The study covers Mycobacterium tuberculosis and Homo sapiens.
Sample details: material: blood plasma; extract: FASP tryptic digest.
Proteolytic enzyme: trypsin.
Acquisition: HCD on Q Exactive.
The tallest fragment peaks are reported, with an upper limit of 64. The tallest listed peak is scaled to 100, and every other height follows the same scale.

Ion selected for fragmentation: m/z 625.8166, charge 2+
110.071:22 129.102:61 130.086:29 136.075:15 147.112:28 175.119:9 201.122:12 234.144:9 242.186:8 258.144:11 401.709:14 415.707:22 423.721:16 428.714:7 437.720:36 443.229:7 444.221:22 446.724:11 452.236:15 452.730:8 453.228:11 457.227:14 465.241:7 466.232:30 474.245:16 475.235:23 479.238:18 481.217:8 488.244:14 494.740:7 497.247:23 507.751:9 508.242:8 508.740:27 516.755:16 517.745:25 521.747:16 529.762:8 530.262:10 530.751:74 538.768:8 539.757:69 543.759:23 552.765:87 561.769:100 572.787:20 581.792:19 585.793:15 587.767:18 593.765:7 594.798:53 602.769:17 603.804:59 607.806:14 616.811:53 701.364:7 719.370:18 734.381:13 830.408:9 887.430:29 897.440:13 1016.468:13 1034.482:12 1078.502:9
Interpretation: unidentified
Observed mass: 1249.619 Da